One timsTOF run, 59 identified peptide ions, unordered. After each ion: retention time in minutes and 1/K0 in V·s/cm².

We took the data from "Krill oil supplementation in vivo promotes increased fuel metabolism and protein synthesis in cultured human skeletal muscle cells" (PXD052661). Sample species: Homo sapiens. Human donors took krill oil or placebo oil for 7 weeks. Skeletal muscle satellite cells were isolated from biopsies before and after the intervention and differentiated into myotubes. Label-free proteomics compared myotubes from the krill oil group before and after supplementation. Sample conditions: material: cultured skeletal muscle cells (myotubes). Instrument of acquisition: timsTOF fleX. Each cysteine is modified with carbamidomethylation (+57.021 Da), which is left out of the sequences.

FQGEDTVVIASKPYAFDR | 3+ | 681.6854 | 29.0 min | 0.879
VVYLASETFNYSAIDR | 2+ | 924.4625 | 36.4 min | 1.010
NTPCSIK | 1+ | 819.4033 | 9.7 min | 1.186
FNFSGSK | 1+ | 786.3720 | 13.1 min | 1.167
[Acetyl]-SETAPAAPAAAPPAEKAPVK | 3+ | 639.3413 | 19.1 min | 0.911
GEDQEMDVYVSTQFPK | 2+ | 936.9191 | 31.8 min | 0.992
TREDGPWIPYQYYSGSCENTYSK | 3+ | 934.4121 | 30.3 min | 0.898
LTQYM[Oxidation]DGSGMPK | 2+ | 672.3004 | 13.7 min | 0.859
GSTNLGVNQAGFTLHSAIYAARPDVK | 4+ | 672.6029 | 31.1 min | 0.863
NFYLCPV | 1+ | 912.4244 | 37.2 min | 1.259
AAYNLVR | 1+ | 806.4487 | 14.0 min | 1.193
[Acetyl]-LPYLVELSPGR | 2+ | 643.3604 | 37.9 min | 0.874
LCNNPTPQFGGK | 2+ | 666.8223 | 15.5 min | 0.864
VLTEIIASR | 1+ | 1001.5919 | 24.1 min | 1.274
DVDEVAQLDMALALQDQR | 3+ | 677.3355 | 39.7 min | 0.861
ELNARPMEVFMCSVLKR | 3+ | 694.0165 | 40.2 min | 0.858
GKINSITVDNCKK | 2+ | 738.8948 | 8.2 min | 0.935
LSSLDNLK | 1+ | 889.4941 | 16.8 min | 1.257
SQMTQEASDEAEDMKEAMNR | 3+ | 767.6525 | 24.6 min | 0.876
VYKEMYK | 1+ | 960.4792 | 7.8 min | 1.264
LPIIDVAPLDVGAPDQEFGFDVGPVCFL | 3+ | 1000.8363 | 65.5 min | 0.916
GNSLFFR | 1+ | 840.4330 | 24.1 min | 1.219
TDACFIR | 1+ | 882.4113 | 15.1 min | 1.238
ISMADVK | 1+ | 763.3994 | 14.3 min | 1.152
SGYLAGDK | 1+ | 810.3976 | 8.6 min | 1.182
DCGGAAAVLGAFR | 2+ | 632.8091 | 35.0 min | 0.910
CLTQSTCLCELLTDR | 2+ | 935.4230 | 37.2 min | 1.025
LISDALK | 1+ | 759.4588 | 25.9 min | 1.150
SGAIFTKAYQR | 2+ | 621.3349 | 18.6 min | 0.877
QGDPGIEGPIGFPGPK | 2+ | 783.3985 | 31.7 min | 0.934
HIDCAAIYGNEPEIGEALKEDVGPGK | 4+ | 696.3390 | 31.2 min | 0.876
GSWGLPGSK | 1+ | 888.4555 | 25.0 min | 1.227
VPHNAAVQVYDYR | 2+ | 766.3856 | 16.5 min | 0.920
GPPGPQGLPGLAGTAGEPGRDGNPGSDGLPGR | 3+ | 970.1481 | 29.1 min | 0.925
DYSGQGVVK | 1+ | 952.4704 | 10.7 min | 1.259
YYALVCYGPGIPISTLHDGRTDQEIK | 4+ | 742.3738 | 36.0 min | 0.889
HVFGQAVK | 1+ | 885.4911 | 8.3 min | 1.247
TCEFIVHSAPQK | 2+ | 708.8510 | 14.2 min | 0.925
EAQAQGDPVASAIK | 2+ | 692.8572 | 16.7 min | 0.865
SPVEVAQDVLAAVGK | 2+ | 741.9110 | 47.0 min | 0.923
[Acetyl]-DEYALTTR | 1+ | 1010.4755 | 22.7 min | 1.270
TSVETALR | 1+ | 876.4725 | 12.5 min | 1.247
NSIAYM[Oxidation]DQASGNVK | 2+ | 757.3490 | 12.3 min | 0.895
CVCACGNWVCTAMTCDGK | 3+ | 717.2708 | 28.2 min | 0.860
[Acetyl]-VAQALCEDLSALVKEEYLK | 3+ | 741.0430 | 41.1 min | 0.894
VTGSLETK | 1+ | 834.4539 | 7.8 min | 1.216
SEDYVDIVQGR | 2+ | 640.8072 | 24.8 min | 0.856
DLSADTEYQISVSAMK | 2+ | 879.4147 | 33.0 min | 1.024
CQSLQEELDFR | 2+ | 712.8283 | 28.2 min | 0.891
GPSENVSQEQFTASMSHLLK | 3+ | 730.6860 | 33.2 min | 0.894
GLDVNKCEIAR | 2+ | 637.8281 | 13.8 min | 0.873
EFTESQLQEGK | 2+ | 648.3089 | 14.8 min | 0.852
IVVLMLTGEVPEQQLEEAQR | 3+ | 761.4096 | 45.4 min | 0.906
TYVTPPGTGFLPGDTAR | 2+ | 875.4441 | 32.2 min | 0.981
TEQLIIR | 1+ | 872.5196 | 17.7 min | 1.240
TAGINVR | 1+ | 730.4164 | 9.5 min | 1.114
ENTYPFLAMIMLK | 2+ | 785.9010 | 57.3 min | 0.938
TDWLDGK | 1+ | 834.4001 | 18.5 min | 1.201
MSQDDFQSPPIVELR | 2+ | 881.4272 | 34.9 min | 1.003